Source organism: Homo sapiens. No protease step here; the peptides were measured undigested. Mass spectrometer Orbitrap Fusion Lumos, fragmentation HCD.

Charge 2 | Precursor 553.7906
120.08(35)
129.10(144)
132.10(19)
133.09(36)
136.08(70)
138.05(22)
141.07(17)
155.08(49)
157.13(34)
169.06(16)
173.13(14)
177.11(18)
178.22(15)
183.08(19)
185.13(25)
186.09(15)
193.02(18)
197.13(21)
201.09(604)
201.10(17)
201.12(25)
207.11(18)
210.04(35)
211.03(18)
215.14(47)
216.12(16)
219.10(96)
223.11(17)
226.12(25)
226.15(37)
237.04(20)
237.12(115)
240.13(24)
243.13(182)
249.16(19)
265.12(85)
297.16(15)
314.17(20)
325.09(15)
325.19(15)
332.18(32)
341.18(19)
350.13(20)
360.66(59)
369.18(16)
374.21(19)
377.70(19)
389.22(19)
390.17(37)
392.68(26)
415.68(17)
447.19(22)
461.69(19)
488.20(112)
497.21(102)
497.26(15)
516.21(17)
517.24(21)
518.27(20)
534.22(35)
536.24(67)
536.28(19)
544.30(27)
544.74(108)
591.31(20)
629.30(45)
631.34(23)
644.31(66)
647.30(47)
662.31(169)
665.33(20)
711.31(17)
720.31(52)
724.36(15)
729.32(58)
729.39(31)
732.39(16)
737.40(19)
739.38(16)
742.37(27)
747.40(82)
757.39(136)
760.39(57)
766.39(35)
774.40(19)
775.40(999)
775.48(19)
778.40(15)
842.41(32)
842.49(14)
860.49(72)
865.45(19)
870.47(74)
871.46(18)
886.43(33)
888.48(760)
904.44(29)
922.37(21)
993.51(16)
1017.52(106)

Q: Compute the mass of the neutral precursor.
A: 1105.567 Da [(m/z − 1.00728) × 2].

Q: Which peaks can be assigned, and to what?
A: 219.10 -> y2 +EA, 332.18 -> y3 +L, 226.15 -> b2 +KP, 389.22 -> b3 +Y, 662.31 -> b6 +EGS, 775.40 -> b7 +I, 888.48 -> b8 +L, 1017.52 -> b9 +E, 201.09 -> y2-H2O, 314.17 -> y3-H2O, 644.31 -> b6-H2O, 757.39 -> b7-H2O, 870.47 -> b8-H2O, 871.46 -> b8-NH3, 747.40 -> a7, 860.49 -> a8, 173.13 -> int(SI-CO), 201.12 -> int(SI), 215.14 -> int(LE-CO), 243.13 -> int(LE), 390.17 -> int(PYE), 447.19 -> int(PYEG), 534.22 -> int(PYEGS), 647.30 -> int(PYEGSI), 136.08 -> immonium Y

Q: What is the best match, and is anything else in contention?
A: KPYEGSILEA, probability 0.99

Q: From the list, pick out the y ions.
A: y2 and y3.

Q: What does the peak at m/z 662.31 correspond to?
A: Identity of m/z 662.31: b6 - the first 6 residues (KPYEGS), charge 1+.